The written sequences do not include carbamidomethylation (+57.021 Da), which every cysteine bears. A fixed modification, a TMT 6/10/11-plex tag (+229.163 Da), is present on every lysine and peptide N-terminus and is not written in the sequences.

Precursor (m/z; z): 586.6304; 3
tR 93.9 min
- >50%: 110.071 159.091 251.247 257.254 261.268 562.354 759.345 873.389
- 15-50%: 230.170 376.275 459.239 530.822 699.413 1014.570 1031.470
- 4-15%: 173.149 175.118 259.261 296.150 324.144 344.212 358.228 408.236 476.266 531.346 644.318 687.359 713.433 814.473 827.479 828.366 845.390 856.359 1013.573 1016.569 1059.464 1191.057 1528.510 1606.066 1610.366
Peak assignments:
110.071: imm H
159.091: imm W
230.170: intact tag
296.150: internal-WH-CO
324.144: internal-WH
344.212: b1
376.275: y1
459.239: b2
562.354: y2
644.318: b4
699.413: y3
759.345: b5
845.390: a6
856.359: b6-NH3
873.389: b6
1031.470: a7
1059.464: b7
Likeliest peptide: NDQGDNWHWK
Certainty: high
Other contenders: -
Modified residues: only the fixed ones
Molecular formula: C73[13C]8H114N20[15N]2O22
Theoretical neutral mass: 1756.8687 Da
Mass error: +0.4 ppm
Explained intensity: 58%
Cleavages seen: 8 of 9
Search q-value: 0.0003
Measured neutral mass: 1756.869 Da

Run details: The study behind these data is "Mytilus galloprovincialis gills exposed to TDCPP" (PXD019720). The sample was taken from Mytilus galloprovincialis. Conditions of this sample: run type: fraction series; material: gills; mixed conditions: control, solvent control (acetone) and TDCPP 10 µg/L at 7 and 28 days; extract: high pH reversed-phase peptide fraction; fraction: fraction 4. Proteolysis: trypsin. Note that the instrument was LTQ Orbitrap Elite.